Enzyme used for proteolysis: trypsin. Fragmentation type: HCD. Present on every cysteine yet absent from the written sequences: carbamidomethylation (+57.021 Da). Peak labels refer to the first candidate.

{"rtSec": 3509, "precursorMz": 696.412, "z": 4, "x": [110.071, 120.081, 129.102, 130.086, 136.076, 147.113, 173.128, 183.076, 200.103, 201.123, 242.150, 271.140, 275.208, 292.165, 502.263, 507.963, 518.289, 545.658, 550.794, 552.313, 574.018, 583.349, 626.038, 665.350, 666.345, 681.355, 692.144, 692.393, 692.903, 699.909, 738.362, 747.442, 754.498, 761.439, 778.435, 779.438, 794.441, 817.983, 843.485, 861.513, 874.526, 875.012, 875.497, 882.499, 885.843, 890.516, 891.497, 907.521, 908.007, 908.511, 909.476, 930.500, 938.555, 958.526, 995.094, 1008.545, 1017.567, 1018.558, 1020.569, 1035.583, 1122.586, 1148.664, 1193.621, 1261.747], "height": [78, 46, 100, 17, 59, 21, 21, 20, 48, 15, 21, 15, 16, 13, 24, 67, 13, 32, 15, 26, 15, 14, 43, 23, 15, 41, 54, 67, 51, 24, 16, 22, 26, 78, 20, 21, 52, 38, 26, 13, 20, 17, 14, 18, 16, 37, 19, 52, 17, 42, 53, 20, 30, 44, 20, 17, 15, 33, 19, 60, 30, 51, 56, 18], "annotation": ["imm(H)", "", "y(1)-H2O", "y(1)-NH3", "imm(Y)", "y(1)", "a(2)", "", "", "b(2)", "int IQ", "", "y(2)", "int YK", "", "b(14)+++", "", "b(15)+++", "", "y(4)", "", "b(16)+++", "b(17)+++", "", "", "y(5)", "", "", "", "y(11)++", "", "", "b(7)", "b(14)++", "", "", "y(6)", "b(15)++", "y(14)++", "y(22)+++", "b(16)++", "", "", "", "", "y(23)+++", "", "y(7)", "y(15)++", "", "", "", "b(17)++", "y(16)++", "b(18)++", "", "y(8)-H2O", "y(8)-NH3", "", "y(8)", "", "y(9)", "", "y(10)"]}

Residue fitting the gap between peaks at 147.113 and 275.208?
It works out to 128.095, which fits lysine (K) (residue mass 128.095).

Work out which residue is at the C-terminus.
That is lysine (K).

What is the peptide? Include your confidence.
LSGIRKVITESTVHLIQLLENYKK
Est. probability: 0.99
Alternatives: none

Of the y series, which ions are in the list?
y1, y2, y4, y5, y6, y7, y8, y9, y10, y11, y14, y15, y16, y22 and y23.

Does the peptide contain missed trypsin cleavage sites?
3 in total, after R5, K6 and K23.

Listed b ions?
b2, b7, b14, b15, b16, b17 and b18.